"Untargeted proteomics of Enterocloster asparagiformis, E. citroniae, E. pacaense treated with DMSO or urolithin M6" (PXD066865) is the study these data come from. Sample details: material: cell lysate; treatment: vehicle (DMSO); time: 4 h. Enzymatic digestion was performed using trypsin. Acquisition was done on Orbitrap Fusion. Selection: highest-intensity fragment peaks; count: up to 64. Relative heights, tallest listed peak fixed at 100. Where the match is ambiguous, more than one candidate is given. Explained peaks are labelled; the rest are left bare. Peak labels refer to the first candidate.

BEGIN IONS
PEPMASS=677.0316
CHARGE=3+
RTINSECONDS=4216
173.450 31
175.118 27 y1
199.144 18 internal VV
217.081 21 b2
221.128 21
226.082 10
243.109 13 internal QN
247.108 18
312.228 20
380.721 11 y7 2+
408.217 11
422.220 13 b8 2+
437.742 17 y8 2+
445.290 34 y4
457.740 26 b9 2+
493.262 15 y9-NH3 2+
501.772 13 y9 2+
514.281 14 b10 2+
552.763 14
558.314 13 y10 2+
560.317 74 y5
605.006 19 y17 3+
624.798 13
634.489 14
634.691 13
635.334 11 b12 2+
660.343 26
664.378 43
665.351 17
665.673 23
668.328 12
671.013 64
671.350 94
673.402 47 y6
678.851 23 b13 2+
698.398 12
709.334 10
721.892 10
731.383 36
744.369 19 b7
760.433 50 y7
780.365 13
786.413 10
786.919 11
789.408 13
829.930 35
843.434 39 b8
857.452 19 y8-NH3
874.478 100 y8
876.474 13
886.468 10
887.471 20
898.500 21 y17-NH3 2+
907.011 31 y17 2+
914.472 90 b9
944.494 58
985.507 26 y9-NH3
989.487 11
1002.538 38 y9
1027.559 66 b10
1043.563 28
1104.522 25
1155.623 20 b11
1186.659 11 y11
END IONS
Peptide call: TDGTNRVVALQNSIDAAKR
Match probability: 0.99
Bonds covered: 11 of 18
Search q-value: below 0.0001
Source protein: Galactoside ABC transporter permease (WMQ36_28045, A0ABV1DEL7)
Residues: 37-55
Protein's organism: Enterocloster hominis
Residues the ladder does not order: T1-D2, G3-V7, A16-K18